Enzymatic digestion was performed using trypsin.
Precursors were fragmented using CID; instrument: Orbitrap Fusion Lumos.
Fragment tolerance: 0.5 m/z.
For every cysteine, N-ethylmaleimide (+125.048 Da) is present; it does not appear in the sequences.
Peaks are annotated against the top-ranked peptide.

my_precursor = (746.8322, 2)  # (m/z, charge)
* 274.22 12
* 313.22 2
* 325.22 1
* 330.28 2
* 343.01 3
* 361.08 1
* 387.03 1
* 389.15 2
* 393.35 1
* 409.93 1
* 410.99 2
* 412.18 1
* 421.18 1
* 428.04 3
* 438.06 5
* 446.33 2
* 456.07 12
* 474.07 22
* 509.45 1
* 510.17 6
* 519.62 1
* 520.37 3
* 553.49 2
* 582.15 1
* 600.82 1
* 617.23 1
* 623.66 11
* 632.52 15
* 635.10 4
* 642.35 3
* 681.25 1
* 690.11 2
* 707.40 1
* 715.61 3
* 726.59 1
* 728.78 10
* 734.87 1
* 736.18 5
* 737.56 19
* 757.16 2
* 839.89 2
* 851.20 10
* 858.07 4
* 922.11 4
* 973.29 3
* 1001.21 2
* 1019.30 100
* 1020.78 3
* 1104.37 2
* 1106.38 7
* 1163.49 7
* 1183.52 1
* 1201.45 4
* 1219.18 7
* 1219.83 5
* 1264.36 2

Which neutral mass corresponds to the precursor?
M = (m/z − 1.00728) × 2 = 1491.650 Da.

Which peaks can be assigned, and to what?
274.22 y2 | 520.37 y4 | 635.10 y5 | 736.18 y6 | 851.20 y7 | 922.11 y8 | 1019.30 y9 | 510.17 y9^2 | 1106.38 y10 | 1163.49 y11 | 632.52 y12^2 | 690.11 y13^2 | 330.28 b3 | 474.07 b5 | 642.35 b7 | 757.16 b8 | 858.07 b9 | 973.29 b10 | 1104.37 b11 | 1219.18 b12 | 1001.21 y9-18 | 623.66 y12-18^2 | 456.07 b5-18 | 1201.45 b12-18 | 737.56 precursor-18^2

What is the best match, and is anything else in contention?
{"LDTGSPADTDMDVR": "99%"}

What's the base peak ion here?
m/z 1019.30 is due to y9, that is, the last 9 residues (PADTDMDVR), charge 1+.